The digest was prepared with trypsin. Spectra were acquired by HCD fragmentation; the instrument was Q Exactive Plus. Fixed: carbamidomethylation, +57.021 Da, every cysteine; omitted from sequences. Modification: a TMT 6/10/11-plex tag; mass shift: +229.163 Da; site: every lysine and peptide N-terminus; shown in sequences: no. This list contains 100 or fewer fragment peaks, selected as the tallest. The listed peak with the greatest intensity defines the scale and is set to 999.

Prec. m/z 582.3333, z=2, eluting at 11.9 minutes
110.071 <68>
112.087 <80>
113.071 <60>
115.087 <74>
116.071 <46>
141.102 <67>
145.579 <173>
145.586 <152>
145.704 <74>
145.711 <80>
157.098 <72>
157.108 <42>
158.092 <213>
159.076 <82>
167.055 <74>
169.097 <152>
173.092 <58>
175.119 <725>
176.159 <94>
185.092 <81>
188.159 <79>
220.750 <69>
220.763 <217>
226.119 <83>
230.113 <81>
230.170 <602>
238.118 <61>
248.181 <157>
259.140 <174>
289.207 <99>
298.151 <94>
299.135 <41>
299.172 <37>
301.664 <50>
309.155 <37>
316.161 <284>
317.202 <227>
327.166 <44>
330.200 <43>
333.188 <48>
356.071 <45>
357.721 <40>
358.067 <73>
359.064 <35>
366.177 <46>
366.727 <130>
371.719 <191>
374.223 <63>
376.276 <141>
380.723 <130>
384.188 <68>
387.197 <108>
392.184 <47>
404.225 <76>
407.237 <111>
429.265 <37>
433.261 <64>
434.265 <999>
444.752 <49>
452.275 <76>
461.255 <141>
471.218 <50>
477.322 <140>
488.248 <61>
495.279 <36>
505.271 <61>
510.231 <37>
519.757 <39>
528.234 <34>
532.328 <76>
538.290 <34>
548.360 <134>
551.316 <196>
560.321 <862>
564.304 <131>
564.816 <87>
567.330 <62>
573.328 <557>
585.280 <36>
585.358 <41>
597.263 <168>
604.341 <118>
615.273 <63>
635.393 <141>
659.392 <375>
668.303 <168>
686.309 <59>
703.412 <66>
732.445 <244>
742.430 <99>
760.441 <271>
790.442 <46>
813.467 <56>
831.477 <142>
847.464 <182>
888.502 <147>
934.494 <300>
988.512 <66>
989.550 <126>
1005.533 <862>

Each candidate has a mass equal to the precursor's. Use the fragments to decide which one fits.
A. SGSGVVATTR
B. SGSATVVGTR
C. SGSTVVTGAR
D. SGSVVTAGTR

SGSVVTAGTR, candidate D. Per candidate, the matched b and y ions number 9 for A, 11 for B, 10 for C and 17 for D.

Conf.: 0.99
Matched peaks: 175.119 (y1) | 333.188 (y3) | 404.225 (y4) | 505.271 (y5) | 604.341 (y6) | 703.412 (y7) | 790.442 (y8) | 847.464 (y9) | 317.202 (b1) | 374.223 (b2) | 461.255 (b3) | 560.321 (b4) | 659.392 (b5) | 760.441 (b6) | 831.477 (b7) | 888.502 (b8) | 989.550 (b9) | 157.108 (y1-18) | 158.092 (y1-17) | 259.140 (y2-17) | 316.161 (y3-17) | 387.197 (y4-17) | 488.248 (y5-17) | 742.430 (b6-18) | 813.467 (b7-18) | 289.207 (a1) | 433.261 (a3) | 532.328 (a4) | 732.445 (a6) | 573.328 (precursor-18^2) | 230.113 (int. TAG) | 112.087 (immonium R-17) | 230.170 (tag ion)